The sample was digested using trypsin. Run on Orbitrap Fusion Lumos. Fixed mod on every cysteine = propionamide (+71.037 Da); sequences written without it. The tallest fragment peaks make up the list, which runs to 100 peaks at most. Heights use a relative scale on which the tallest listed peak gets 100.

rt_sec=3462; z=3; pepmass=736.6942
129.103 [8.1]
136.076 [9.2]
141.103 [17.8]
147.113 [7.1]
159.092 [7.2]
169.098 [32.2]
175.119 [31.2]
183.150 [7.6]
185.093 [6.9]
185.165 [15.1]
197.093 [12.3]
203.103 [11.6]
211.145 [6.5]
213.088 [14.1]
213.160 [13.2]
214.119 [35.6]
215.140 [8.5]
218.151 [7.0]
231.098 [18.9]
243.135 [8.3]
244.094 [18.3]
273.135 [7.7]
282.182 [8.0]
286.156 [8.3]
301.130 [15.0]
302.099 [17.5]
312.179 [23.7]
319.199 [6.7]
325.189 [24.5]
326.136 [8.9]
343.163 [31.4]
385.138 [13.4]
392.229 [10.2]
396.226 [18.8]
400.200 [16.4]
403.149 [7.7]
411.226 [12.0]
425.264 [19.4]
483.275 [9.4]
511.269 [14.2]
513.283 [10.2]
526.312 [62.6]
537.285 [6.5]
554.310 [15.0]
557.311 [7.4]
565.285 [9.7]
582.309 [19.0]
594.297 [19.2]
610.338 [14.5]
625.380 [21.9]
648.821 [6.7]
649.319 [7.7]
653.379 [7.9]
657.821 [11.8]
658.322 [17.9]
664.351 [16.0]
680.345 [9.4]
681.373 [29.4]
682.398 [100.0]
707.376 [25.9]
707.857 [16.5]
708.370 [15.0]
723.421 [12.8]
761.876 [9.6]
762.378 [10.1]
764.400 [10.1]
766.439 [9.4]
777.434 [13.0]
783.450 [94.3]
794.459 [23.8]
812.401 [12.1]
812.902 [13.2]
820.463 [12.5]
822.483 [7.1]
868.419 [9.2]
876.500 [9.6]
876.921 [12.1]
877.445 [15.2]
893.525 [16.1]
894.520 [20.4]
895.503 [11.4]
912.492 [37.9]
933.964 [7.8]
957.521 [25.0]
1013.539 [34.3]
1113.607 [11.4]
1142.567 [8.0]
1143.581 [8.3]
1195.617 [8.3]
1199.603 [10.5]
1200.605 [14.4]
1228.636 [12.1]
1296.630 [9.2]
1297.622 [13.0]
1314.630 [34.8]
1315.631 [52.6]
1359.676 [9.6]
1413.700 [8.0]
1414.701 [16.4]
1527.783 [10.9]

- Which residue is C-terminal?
  K (lysine).

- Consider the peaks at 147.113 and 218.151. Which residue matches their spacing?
  The gap comes to 71.038. The residue that fits is alanine (A), residue mass 71.037.

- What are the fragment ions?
  147.113 -> y_1; 218.151 -> y_2; 319.199 -> y_3; 594.297 -> y_5; 707.376 -> y_6; 820.463 -> y_7; 957.521 -> y_8; 1113.607 -> y_10; 557.311 -> y_10^2; 1228.636 -> y_11; 1359.676 -> y_12; 680.345 -> y_12^2; 761.876 -> y_13^2; 812.401 -> y_14^2; 876.921 -> y_15^2; 214.119 -> b_2; 343.163 -> b_3; 129.103 -> y_1-H2O; 197.093 -> b_2-NH3; 326.136 -> b_3-NH3; 136.076 -> imm(Y); 762.378 -> y_13^2 M+1; 812.902 -> y_14^2 M+1

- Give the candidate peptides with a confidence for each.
  VNEIETYMDGVHLICTTAK (confidence 0.99)
Probable second peptide in the scan: APLNWVLVNGETETGVTLHR (3+, m/z 736.06): 169.098 -> b_2; 175.119 -> y_1; 282.182 -> b_3; 312.179 -> y_2; 396.226 -> b_4; 425.264 -> y_3; 526.312 -> y_4; 582.309 -> b_5; 625.380 -> y_5; 681.373 -> b_6; 682.398 -> y_6; 783.450 -> y_7; 794.459 -> b_7; 893.525 -> b_8; 912.492 -> y_8; 1013.539 -> y_9; 1199.603 -> y_11